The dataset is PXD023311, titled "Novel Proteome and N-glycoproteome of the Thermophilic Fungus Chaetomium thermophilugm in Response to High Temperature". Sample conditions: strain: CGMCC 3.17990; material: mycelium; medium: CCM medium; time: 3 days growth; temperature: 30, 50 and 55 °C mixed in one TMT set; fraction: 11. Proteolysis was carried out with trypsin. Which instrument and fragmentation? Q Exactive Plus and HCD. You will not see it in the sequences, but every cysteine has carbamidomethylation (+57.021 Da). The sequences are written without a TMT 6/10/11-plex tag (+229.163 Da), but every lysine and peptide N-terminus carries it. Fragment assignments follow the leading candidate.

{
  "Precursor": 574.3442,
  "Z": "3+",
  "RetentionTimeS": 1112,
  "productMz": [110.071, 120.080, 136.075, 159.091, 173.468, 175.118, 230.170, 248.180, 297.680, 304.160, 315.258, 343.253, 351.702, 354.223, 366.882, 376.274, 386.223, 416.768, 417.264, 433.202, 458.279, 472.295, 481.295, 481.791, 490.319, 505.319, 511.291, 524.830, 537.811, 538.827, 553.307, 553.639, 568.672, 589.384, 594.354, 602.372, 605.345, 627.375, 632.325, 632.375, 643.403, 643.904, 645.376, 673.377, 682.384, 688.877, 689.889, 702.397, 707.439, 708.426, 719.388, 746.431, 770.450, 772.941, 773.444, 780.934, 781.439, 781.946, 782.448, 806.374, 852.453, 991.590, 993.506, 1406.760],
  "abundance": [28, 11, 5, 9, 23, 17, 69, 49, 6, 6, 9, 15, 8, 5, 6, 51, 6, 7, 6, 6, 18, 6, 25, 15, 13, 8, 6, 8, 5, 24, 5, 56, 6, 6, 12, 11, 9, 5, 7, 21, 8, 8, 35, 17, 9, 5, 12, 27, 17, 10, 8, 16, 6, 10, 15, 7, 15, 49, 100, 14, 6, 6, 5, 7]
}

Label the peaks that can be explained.
imm(F) = 120.08 | cleaved tag = 230.17 | a1 = 315.26 | b1 = 343.25 | y1 = 376.27 | b2 = 458.28 | b5^2 = 538.83 | prec-17^3 = 568.67 | y7^2 = 632.38 | y4 = 645.38 | b8^2 = 673.38 | y8^2 = 689.89 | b4 = 719.39

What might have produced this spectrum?
LDNFKPGDK 98%

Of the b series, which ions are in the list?
b1, b2, b4, b5 and b8.

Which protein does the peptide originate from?
Putative ADP-ribosylation factor-binding protein (CTHT_0017470, G0S2J7, Chaetomium thermophilum), residues 257 to 265.